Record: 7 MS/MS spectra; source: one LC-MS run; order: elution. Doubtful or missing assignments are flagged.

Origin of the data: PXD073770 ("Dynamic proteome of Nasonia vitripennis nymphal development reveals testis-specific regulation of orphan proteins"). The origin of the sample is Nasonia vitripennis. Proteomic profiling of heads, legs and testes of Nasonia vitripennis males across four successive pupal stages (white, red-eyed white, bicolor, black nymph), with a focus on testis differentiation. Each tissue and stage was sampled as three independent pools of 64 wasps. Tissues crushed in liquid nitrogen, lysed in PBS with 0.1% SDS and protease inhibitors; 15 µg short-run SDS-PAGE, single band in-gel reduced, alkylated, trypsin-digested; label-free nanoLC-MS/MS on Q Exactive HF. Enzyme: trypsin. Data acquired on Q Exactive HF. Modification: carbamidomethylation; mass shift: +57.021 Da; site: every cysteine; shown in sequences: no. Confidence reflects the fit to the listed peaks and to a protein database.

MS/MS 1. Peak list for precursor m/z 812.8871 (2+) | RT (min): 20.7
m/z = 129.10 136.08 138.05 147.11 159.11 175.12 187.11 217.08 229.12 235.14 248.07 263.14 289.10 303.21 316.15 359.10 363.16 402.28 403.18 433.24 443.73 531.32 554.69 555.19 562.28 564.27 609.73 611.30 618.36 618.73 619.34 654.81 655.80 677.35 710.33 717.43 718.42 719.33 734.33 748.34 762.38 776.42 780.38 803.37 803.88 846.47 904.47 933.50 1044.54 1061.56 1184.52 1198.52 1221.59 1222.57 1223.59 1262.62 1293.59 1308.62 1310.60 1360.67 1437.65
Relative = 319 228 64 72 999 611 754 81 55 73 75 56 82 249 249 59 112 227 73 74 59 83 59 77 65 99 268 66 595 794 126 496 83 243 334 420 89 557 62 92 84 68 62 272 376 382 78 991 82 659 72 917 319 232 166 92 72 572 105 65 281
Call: SVESCQSEVSEVKR via the M+1 peak [99%]
Peak annotations:
* 159.11 = a2+
* 933.50 = y8+
* 187.11 = b2+
* 1061.56 = y9+
* 175.12 = y1+
* 618.36 = y5+
* 1308.62 = y11+
* 719.33 = y12++
* 654.81 = y11++
* 717.43 = y6+
* 846.47 = y7+
* 803.88 = precursor-H2O++ isotope
* 710.33 = y12-H2O++
* 1221.59 = y10+
* 1437.65 = y12+
* 803.37 = precursor-H2O++
* 303.21 = y2+
* 316.15 = b3+
* 402.28 = y3+
* 531.32 = y4+
* 1044.54 = y9-NH3+
* 289.10 = CQ internal
* 217.08 = ES internal
* 248.07 = SC internal
* 403.18 = b4+
* 611.30 = y10++
* 229.12 = VE internal

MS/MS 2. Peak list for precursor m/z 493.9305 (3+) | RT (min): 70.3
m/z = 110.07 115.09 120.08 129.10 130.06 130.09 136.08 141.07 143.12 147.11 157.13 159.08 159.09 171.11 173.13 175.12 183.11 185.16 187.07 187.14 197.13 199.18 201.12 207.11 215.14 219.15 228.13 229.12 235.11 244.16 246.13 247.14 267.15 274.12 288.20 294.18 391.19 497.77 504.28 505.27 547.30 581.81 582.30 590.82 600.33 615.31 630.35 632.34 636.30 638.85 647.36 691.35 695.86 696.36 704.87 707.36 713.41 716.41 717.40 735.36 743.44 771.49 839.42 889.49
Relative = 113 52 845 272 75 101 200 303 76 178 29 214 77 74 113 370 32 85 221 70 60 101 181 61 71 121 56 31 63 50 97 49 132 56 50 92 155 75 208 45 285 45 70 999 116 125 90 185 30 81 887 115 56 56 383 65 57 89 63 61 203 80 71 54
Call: no confident match

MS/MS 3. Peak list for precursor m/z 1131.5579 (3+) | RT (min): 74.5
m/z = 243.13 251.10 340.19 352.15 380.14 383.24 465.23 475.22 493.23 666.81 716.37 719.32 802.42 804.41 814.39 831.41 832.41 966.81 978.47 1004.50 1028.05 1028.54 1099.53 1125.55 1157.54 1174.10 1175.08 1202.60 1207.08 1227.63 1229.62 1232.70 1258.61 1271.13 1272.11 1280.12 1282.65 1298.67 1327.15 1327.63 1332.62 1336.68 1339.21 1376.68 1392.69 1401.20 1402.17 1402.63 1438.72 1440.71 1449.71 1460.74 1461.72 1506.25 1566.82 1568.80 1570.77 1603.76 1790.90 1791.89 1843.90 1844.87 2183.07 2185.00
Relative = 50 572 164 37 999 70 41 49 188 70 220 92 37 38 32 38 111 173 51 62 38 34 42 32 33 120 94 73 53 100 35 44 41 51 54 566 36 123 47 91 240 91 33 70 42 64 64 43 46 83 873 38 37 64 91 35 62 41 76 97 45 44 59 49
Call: SYELPEIPDYERPVLEKPQEFDFGEHVK via the M+2 peak [99%]
Peak annotations:
* 380.14 = b3+
* 1449.71 = y24++
* 251.10 = b2+
* 1280.12 = y21++
* 1332.62 = y11+
* 716.37 = y6+
* 493.23 = b4+
* 340.19 = ELP internal
* 1174.10 = y19++
* 832.41 = b7+
* 719.32 = b6+
* 1336.68 = y22++
* 1440.71 = y24-H2O++
* 666.81 = y11++
* 383.24 = y3+
* 1506.25 = y25++
* 1401.20 = y23++
* 1570.77 = y26++
* 1004.50 = y25+++
* 1272.11 = b21-NH3++
* 1207.08 = b20++
* 1271.13 = y21-H2O++
* 978.47 = y8+
* 243.13 = EL internal
* 475.22 = b4-H2O+
* 1392.69 = y23-NH3++
* 465.23 = a4+
* 831.41 = y7+
* 1028.05 = y17++
* 804.41 = a7+
* 1460.74 = y12+
* 352.15 = a3+
* 814.39 = b7-H2O+

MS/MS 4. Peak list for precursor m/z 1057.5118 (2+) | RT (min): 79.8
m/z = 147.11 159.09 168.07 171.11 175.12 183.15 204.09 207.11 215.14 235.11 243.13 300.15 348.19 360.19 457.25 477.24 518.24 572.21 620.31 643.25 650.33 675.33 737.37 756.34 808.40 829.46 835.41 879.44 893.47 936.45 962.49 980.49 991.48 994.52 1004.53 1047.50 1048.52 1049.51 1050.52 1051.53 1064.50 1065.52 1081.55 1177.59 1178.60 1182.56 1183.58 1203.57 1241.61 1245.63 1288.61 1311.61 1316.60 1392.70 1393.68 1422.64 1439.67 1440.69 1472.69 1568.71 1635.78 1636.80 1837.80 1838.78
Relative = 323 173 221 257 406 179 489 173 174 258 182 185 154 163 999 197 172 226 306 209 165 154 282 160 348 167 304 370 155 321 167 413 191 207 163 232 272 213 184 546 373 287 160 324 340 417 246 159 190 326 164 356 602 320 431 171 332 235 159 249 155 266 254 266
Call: SFLEGWSQLQTSQYPGAGR via the M+2 peak [98%]
Peak annotations:
* 457.25 = y5+
* 175.12 = y1+
* 1064.50 = y10+
* 1178.60 = y11+ isotope
* 1177.59 = y11+
* 936.45 = y9+
* 1392.70 = y13+
* 620.31 = y6+
* 835.41 = y8+
* 1048.52 = b9+
* 235.11 = b2+
* 1047.50 = precursor-H2O++
* 477.24 = b4+
* 300.15 = LEG internal
* 159.09 = imm. W
* 207.11 = a2+
* 1288.61 = y12-NH3+
* 360.19 = y4+
* 1635.78 = y15+
* 348.19 = b3+

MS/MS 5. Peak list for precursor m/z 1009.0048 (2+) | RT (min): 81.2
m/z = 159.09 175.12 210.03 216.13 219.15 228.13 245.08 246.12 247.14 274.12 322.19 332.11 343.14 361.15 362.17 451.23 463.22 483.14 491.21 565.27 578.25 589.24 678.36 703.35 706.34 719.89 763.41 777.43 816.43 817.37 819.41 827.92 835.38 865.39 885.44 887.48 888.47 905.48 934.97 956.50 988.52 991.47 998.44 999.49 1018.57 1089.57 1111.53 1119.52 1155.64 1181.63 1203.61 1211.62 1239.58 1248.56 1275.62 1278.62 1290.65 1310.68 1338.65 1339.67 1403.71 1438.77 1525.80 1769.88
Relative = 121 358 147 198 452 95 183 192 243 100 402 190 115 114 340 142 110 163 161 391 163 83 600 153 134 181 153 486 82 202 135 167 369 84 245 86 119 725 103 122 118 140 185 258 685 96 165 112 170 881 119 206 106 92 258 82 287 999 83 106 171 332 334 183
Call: FVDESKEYLQVLNEFR via the M+1 peak [99%]
Peak annotations:
* 1310.68 = y10+
* 1181.63 = y9+
* 905.48 = y7+
* 1018.57 = y8+
* 678.36 = y5+
* 777.43 = y6+
* 219.15 = a2+
* 322.19 = y2+
* 565.27 = y4+
* 835.38 = b7+
* 175.12 = y1+
* 362.17 = b3+
* 1525.80 = y12+
* 1438.77 = y11+
* 885.44 = y14++
* 247.14 = b2+
* 817.37 = b7-H2O+
* 216.13 = SK internal
* 332.11 = DES internal
* 998.44 = b8+
* 245.08 = DE internal
* 1769.88 = y14+
* 719.89 = y11++
* 827.92 = y13++
* 1111.53 = b9+
* 578.25 = b5+
* 491.21 = b4+
* 763.41 = y12++
* 451.23 = y3+
* 819.41 = y13-NH3++
* 706.34 = b6+
* 463.22 = a4+
* 1239.58 = b10+
* 934.97 = y15++
* 228.13 = QV internal
* 887.48 = y7-H2O+
* 1338.65 = b11+

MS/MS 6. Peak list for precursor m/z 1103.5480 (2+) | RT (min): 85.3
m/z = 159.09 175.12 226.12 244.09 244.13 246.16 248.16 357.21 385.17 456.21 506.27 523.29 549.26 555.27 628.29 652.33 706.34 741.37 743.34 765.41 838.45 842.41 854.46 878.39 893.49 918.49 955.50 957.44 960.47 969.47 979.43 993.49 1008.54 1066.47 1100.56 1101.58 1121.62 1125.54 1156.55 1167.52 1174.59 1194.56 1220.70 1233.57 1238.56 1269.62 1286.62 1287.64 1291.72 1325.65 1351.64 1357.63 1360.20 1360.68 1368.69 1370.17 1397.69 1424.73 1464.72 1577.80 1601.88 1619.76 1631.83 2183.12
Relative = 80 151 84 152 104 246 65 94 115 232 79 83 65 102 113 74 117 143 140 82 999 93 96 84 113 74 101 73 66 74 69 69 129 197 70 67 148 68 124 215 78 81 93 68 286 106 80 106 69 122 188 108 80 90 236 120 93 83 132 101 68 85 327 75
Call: AEDAAGLLLLATSTGDAEMVEK via the M+1 peak [90%]
Peak annotations:
* 1238.56 = y12+
* 1167.52 = y11+
* 1066.47 = y10+
* 1351.64 = y13+
* 244.09 = GDA internal
* 1121.62 = b12-H2O+
* 741.37 = b8+
* 1464.72 = y14+
* 706.34 = y6+
* 628.29 = b7+
* 1577.80 = y15+
* 854.46 = b9+
* 357.21 = y3-H2O+
* 878.39 = y8+
* 506.27 = y4+
* 979.43 = y9+

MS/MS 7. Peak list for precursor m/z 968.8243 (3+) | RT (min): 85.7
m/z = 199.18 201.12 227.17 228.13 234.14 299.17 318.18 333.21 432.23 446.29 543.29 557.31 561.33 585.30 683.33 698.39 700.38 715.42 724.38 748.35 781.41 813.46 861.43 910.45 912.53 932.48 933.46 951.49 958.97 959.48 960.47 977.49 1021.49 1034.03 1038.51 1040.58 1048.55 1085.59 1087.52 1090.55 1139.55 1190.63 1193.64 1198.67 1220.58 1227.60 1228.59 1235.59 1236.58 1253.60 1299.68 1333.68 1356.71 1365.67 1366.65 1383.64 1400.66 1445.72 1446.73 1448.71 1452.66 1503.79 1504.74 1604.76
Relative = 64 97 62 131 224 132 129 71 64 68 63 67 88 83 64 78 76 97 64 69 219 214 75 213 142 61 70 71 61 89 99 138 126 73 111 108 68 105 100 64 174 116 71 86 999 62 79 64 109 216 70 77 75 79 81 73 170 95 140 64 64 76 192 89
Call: KNLWTGIVQSATGFFNTQEGYDLVSK via the M+1 peak [99%]
Peak annotations:
* 1220.58 = b22-H2O++
* 234.14 = y2+
* 781.41 = y7+
* 1253.60 = y11+
* 813.46 = b7+
* 910.45 = y8+
* 1139.55 = y10+
* 1400.66 = y12+
* 912.53 = b8+
* 228.13 = NL internal
* 1021.49 = y9-NH3+
* 1038.51 = y9+
* 1236.58 = y11-NH3+
* 1040.58 = b9+
* 1604.76 = y14+
* 561.33 = y5+
* 1198.67 = b11+
* 700.38 = b6+
* 1503.79 = b14+
* 1356.71 = b13+
* 1383.64 = y12-NH3+
* 333.21 = y3+
* 933.46 = b17++
* 1299.68 = b12+
* 446.29 = y4+
* 1090.55 = b20++
* 1235.59 = y11-H2O+
* 724.38 = y6+